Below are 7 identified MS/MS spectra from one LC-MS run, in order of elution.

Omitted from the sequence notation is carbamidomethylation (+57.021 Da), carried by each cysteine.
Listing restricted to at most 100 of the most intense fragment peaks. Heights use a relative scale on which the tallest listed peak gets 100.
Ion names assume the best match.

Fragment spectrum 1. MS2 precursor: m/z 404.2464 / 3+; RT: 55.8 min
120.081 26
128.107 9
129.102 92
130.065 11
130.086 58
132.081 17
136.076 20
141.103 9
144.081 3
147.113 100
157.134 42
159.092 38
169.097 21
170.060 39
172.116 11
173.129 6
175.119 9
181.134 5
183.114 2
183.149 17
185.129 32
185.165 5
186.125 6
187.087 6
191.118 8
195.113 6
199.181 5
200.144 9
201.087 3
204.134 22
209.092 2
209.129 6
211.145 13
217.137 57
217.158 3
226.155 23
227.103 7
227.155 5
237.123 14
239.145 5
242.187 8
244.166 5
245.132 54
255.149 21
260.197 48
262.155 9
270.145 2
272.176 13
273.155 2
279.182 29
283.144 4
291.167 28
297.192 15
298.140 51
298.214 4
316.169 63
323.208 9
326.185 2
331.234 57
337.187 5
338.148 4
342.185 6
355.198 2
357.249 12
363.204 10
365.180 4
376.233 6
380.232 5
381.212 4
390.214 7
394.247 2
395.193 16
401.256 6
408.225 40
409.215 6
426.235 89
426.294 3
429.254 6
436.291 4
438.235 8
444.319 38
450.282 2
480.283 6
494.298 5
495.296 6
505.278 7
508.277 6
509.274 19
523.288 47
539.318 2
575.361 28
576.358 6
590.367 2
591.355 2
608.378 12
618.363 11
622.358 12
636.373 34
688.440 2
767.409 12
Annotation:
m/z 147.113: y1
m/z 260.197: y2
m/z 331.234: y3
m/z 444.319: y4
m/z 575.361: y5
m/z 688.440: y6
m/z 226.155: b2
m/z 297.192: b3
m/z 426.235: b4
m/z 523.288: b5
m/z 636.373: b6
m/z 767.409: b7
m/z 129.102: y1-18
m/z 130.086: y1-17
m/z 242.187: y2-18
m/z 209.129: b2-17
m/z 279.182: b3-18
m/z 408.225: b4-18
m/z 505.278: b5-18
m/z 618.363: b6-18
m/z 495.296: a5
m/z 608.378: a6
m/z 298.140: int(PAE)
m/z 298.214: int(IAI)
m/z 316.169: int(MIA)
m/z 342.185: int(PLM)
m/z 395.193: int(PAEP)
m/z 429.254: int(LMIA)
m/z 508.277: int(PAEPL)
Rank 1: KPAEPLMIAIK (very strong)
Monoisotopic mass: 1209.7155 Da
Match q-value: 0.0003
Order not fixed by the main ion series: K1-P2
Further peaks fit a co-eluting peptide: WLAFSGK, charge 2, m/z 404.72; its peaks: y2 204.134, y3 291.167, y4 438.235, y5 509.274, y6 622.358

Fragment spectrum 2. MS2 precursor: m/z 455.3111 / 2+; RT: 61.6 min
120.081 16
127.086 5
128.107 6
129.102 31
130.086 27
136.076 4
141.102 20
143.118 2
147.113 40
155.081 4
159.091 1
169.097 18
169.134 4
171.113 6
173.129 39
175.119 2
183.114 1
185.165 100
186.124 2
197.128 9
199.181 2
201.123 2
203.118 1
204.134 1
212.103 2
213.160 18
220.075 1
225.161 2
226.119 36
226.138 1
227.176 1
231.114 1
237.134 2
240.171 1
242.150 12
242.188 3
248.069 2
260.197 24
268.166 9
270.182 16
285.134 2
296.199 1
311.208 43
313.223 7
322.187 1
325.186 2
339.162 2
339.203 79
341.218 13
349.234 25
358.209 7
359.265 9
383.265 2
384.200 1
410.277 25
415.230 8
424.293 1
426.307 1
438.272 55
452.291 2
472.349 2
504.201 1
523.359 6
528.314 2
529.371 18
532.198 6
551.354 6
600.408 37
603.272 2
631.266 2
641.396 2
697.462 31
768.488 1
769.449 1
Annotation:
m/z 147.113: y1
m/z 260.197: y2
m/z 359.265: y3
m/z 472.349: y4
m/z 529.371: y5
m/z 600.408: y6
m/z 697.462: y7
m/z 349.234: y7^2
m/z 213.160: b2
m/z 438.272: b5
m/z 551.354: b6
m/z 129.102: y1-18
m/z 130.086: y1-17
m/z 242.188: y2-18
m/z 185.165: a2
m/z 410.277: a5
m/z 523.359: a6
m/z 141.102: int(PA-28)
m/z 143.118: int(GL-28)
m/z 169.097: int(PA)
m/z 171.113: int(GL)
m/z 226.119: int(PAG)
m/z 242.150: int(AGL)
m/z 270.182: int(GLV)
m/z 339.203: int(IPAG)
m/z 341.218: int(AGLV)
m/z 383.265: int(GLVI)
Rank 1: VIPAGLVIK (very strong)
Monoisotopic mass: 908.6059 Da
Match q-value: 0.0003
Order not fixed by the main ion series: V1-I2

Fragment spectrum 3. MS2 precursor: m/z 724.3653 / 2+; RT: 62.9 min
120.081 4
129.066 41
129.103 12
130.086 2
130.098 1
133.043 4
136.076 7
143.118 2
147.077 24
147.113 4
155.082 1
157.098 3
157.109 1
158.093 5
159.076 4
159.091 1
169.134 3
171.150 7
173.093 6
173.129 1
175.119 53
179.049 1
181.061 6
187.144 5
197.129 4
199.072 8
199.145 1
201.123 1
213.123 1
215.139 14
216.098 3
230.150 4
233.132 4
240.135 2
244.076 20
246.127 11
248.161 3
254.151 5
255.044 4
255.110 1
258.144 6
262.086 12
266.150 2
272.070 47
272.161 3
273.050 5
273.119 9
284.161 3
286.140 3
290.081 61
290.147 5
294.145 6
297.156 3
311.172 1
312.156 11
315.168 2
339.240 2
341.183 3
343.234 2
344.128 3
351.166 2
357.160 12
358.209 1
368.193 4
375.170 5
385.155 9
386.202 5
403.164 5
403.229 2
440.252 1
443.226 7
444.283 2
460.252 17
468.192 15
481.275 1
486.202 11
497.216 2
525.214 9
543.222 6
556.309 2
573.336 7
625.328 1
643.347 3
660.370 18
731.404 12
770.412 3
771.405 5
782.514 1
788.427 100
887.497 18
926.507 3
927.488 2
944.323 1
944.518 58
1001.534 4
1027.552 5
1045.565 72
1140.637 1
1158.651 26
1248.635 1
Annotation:
m/z 175.119: y1
m/z 290.147: y2
m/z 403.229: y3
m/z 460.252: y4
m/z 573.336: y5
m/z 660.370: y6
m/z 731.404: y7
m/z 788.427: y8
m/z 887.497: y9
m/z 944.518: y10
m/z 1045.565: y11
m/z 1158.651: y12
m/z 290.081: b2
m/z 403.164: b3
m/z 157.109: y1-18
m/z 158.093: y1-17
m/z 273.119: y2-17
m/z 386.202: y3-17
m/z 443.226: y4-17
m/z 556.309: y5-17
m/z 643.347: y6-17
m/z 770.412: y8-18
m/z 771.405: y8-17
m/z 926.507: y10-18
m/z 927.488: y10-17
m/z 1027.552: y11-18
m/z 1140.637: y12-18
m/z 272.070: b2-18
m/z 385.155: b3-18
m/z 486.202: b4-18
m/z 543.222: b5-18
m/z 262.086: a2
m/z 375.170: a3
m/z 129.066: int(GA)
m/z 129.103: int(GV-28)
m/z 157.098: int(GV)
m/z 159.076: int(TG)
m/z 173.129: int(SI-28)
m/z 187.144: int(IT-28)
m/z 197.129: int(IT-18)
m/z 201.123: int(SI)
m/z 215.139: int(IT)
m/z 216.098: int(GAS)
m/z 240.135: int(TGV-18)
m/z 254.151: int(ITG-18)
m/z 258.144: int(TGV)
m/z 272.161: int(ITG)
m/z 286.140: int(GLD)
m/z 315.168: int(TGVG)
m/z 133.043: imm C(cam)
Rank 1: ECITGVGASIGLDR (very strong)
Monoisotopic mass: 1446.7137 Da
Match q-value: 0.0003
Order not fixed by the main ion series: E1-C2

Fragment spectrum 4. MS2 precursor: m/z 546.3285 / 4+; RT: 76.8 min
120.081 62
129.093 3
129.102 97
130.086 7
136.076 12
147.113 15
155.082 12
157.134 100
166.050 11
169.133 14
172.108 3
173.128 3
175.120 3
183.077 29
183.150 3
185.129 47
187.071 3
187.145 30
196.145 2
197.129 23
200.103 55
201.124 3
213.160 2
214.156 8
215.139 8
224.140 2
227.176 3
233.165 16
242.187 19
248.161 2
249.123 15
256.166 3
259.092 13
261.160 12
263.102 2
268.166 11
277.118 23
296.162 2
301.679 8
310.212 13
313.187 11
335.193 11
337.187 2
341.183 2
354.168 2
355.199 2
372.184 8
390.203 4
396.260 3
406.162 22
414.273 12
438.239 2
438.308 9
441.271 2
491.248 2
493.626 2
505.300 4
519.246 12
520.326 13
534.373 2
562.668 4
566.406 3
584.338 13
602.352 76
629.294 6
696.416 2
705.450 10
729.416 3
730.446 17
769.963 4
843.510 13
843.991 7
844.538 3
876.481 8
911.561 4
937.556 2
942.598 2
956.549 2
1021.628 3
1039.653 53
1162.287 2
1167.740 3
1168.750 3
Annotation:
m/z 147.113: y1
m/z 248.161: y2
m/z 335.193: y3
m/z 505.300: y5
m/z 602.352: y6
m/z 301.679: y6^2
m/z 730.446: y7
m/z 942.598: y9
m/z 1039.653: y10
m/z 520.326: y10^2
m/z 1167.740: y11
m/z 769.963: y14^2
m/z 562.668: y15^3
m/z 185.129: b2
m/z 256.166: b3
m/z 129.102: y1-18
m/z 130.086: y1-17
m/z 584.338: y6-18
m/z 157.134: a2
m/z 155.082: int(PG)
m/z 169.133: int(PV-28)
m/z 172.108: int(AQ-28)
m/z 173.128: int(IS-28)
m/z 197.129: int(PV)
m/z 200.103: int(AQ)
m/z 201.124: int(IS)
m/z 213.160: int(VI)
m/z 233.165: int(LF-28)
m/z 242.187: int(LK)
m/z 249.123: int(FE-28)
m/z 259.092: int(EE)
m/z 261.160: int(LF)
m/z 268.166: int(PGI)
m/z 277.118: int(FE)
m/z 310.212: int(PVI)
m/z 313.187: int(LAQ)
m/z 355.199: int(PGIS)
m/z 390.203: int(LFE)
m/z 396.260: int(IKPG)
m/z 406.162: int(FEE)
m/z 438.308: int(LKPV)
m/z 519.246: int(LFEE)
m/z 120.081: imm F
m/z 1168.750: y11 isotope
Rank 1: ALAQLFEELKPVIKPGISTK (very strong)
Monoisotopic mass: 2181.2773 Da
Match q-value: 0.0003
Order not fixed by the main ion series: A1-L2, Q4-L5, E7-L9, V12-I13, G16-I17

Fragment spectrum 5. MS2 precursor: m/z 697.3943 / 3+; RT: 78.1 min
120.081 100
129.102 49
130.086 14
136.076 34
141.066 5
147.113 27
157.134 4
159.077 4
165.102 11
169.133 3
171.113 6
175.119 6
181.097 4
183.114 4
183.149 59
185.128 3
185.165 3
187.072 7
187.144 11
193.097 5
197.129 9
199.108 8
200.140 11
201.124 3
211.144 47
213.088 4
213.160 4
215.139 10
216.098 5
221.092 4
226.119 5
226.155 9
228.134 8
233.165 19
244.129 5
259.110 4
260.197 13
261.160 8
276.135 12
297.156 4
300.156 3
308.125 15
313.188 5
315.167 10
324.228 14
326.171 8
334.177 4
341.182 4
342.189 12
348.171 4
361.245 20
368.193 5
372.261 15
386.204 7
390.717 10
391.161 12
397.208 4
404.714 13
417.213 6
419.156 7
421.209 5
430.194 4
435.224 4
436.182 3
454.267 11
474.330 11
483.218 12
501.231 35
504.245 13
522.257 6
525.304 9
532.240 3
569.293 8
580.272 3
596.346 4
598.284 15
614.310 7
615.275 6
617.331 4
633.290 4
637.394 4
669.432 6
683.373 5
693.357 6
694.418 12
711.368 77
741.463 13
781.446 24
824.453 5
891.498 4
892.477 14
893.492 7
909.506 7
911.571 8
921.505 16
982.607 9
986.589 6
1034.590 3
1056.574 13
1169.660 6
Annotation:
m/z 147.113: y1
m/z 260.197: y2
m/z 361.245: y3
m/z 474.330: y4
m/z 637.394: y5
m/z 694.418: y6
m/z 781.446: y7
m/z 909.506: y8
m/z 1056.574: y9
m/z 1169.660: y10
m/z 187.072: b2
m/z 386.204: b4
m/z 501.231: b5
m/z 598.284: b6
m/z 711.368: b7
m/z 404.714: b8^2
m/z 921.505: b9
m/z 1034.590: b10
m/z 129.102: y1-18
m/z 130.086: y1-17
m/z 891.498: y8-18
m/z 892.477: y8-17
m/z 368.193: b4-18
m/z 483.218: b5-18
m/z 580.272: b6-18
m/z 693.357: b7-18
m/z 159.077: a2
m/z 683.373: a7
m/z 183.149: int(PI-28)
m/z 187.144: int(LT-28)
m/z 193.097: int(GY-28)
m/z 197.129: int(LT-18)
m/z 200.140: int(AK)
m/z 211.144: int(PI)
m/z 213.088: int(DP)
m/z 215.139: int(LT)
m/z 216.098: int(QS)
m/z 221.092: int(GY)
m/z 233.165: int(LF-28)
m/z 244.129: int(KD)
m/z 261.160: int(LF)
m/z 276.135: int(FQ)
m/z 308.125: int(SGY)
m/z 315.167: int(DAK)
m/z 324.228: int(IPI)
m/z 326.171: int(DPI)
m/z 334.177: int(GYL)
m/z 341.182: int(KDP)
m/z 421.209: int(SGYL)
m/z 430.194: int(DAKD)
m/z 435.224: int(GYLT)
m/z 436.182: int(QSGY)
m/z 454.267: int(KDPI)
m/z 120.081: imm F
m/z 136.076: imm Y
Rank 1: ADAKDPIPILFQSGYLTIK (strong)
Monoisotopic mass: 2089.1459 Da
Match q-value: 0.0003
Order not fixed by the main ion series: A1-D2, A3-K4

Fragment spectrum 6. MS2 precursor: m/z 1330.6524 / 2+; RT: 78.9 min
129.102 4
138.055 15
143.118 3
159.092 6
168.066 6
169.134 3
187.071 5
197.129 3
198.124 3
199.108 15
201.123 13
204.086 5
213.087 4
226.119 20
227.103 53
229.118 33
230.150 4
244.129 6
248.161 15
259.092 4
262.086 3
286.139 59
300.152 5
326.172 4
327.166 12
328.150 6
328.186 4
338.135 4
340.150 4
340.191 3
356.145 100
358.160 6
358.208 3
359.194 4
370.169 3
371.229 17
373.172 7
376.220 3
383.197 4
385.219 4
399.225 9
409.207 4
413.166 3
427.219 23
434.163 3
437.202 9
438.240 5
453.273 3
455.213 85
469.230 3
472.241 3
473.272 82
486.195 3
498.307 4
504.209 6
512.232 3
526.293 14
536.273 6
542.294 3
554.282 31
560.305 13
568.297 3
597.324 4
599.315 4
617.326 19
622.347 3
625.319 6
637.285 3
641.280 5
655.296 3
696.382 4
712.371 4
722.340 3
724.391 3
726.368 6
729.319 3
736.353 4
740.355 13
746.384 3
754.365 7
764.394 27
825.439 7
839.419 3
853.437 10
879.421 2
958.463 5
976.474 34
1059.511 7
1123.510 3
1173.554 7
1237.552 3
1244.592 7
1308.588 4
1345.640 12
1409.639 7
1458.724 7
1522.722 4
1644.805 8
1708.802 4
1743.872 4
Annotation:
m/z 248.161: y2
m/z 376.220: y3
m/z 473.272: y4
m/z 560.305: y5
m/z 617.326: y6
m/z 764.394: y7
m/z 879.421: y8
m/z 976.474: y9
m/z 1123.510: y10
m/z 1237.552: y11
m/z 1308.588: y12
m/z 1409.639: y13
m/z 1522.722: y14
m/z 1708.802: y15
m/z 229.118: b2
m/z 286.139: b3
m/z 399.225: b4
m/z 625.319: b6
m/z 754.365: b7
m/z 853.437: b8
m/z 129.102: y1-18
m/z 230.150: y2-18
m/z 358.208: y3-18
m/z 359.194: y3-17
m/z 542.294: y5-18
m/z 599.315: y6-18
m/z 746.384: y7-18
m/z 958.463: y9-18
m/z 1059.511: y10-64
m/z 1173.554: y11-64
m/z 1244.592: y12-64
m/z 1345.640: y13-64
m/z 1458.724: y14-64
m/z 1644.805: y15-64
m/z 1743.872: y16-64
m/z 736.353: b7-18
m/z 201.123: a2
m/z 371.229: a4
m/z 597.324: a6
m/z 726.368: a7
m/z 825.439: a8
m/z 327.166: int(PQT)
m/z 328.186: int(EVV)
m/z 338.135: int(PEE-18)
m/z 340.150: int(EEV-18)
m/z 356.145: int(PEE)
m/z 358.160: int(EEV)
m/z 455.213: int(PEEV)
m/z 469.230: int(LPEE)
m/z 498.307: int(VVWL)
m/z 504.209: int(PDFGS)
m/z 554.282: int(PEEVV)
m/z 159.092: imm W
Rank 1: VEGLPEEVVWLTANM(ox)PDFGSPQTK (very strong)
Monoisotopic mass: 2659.2840 Da
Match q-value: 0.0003
Order not fixed by the main ion series: V1-E2, P5-E6, T23-K24

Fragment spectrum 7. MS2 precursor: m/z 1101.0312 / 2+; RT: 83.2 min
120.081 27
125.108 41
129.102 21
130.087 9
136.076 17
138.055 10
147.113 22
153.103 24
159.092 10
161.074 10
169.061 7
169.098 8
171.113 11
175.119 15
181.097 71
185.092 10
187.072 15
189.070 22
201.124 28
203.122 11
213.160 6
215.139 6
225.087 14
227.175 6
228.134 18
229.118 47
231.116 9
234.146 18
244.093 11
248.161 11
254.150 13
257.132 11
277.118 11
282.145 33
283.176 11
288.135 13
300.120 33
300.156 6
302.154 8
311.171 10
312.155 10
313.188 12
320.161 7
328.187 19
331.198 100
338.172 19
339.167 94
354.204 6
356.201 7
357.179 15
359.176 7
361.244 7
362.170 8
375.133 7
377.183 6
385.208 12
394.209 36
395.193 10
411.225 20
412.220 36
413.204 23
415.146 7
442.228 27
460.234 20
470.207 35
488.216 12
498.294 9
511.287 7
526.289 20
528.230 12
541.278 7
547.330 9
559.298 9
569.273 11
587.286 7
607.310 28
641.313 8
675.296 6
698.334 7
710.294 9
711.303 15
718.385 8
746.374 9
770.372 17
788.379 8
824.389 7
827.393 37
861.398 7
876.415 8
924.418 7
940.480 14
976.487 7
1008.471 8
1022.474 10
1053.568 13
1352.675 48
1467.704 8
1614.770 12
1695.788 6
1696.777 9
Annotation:
m/z 147.113: y1
m/z 234.146: y2
m/z 331.198: y3
m/z 607.310: y5
m/z 770.372: y6
m/z 827.393: y7
m/z 940.480: y8
m/z 1053.568: y9
m/z 1352.675: y12
m/z 1467.704: y13
m/z 1614.770: y14
m/z 187.072: b2
m/z 300.156: b3
m/z 357.179: b4
m/z 488.216: b5
m/z 587.286: b6
m/z 129.102: y1-18
m/z 130.087: y1-17
m/z 313.188: y3-18
m/z 442.228: y4-18
m/z 169.061: b2-18
m/z 282.145: b3-18
m/z 339.167: b4-18
m/z 470.207: b5-18
m/z 569.273: b6-18
m/z 161.074: int(GM-28)
m/z 171.113: int(GL)
m/z 185.092: int(PS)
m/z 189.070: int(GM)
m/z 201.124: int(DL-28)
m/z 203.122: int(MV-28)
m/z 227.175: int(LL)
m/z 228.134: int(GLG)
m/z 229.118: int(DL)
m/z 231.116: int(MV)
m/z 277.118: int(FE)
m/z 300.120: int(DPS)
m/z 302.154: int(LGM)
m/z 359.176: int(GLGM)
m/z 362.170: int(VFD)
m/z 413.204: int(PSDL)
m/z 415.146: int(DPSD)
m/z 526.289: int(PSDLL)
m/z 120.081: imm F
m/z 136.076: imm Y
Rank 1: EGLGMVFDPSDLLGYFEPSK (very strong)
Monoisotopic mass: 2200.0398 Da
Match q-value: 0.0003
Order not fixed by the main ion series: E1-G2, P9-D11, F16-E17

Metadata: The specimen is from Treponema denticola ATCC 35405. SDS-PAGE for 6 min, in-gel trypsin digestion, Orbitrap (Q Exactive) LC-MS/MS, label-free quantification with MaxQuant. Sample conditions: strain: ATCC 35405. The digestion used trypsin. These are HCD spectra acquired on Q Exactive.